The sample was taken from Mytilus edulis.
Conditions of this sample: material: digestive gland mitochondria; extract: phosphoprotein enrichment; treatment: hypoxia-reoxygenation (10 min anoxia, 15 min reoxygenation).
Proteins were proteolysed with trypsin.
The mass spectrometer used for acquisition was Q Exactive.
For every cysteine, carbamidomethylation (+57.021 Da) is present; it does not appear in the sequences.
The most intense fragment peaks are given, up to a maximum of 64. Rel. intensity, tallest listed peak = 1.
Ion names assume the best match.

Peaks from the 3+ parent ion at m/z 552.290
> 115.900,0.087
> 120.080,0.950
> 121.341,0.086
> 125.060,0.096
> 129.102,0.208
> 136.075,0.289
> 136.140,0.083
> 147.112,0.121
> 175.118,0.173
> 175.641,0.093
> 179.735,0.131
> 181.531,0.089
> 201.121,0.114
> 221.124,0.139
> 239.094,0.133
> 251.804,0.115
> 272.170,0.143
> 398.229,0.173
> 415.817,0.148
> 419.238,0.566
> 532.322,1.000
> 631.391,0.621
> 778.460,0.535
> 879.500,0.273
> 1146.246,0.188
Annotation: 120.080 (imm F) | 136.075 (imm Y) | 175.118 (y1) | 272.170 (y2) | 419.238 (y3) | 532.322 (y4) | 631.391 (y5) | 778.460 (y6) | 879.500 (y7)
Suggested sequence: GGDNVGYITFVLFPR (prob. 0.99)
Calculated mass: 1653.8515 Da; Share of listed intensity explained: 69%; Backbone bonds with an ion: 7 of 14; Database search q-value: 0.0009; From protein: Arp2/3 complex 34 kDa subunit (MEDL_25408, A0A8S3RYD9); Observed mass: 1653.848 Da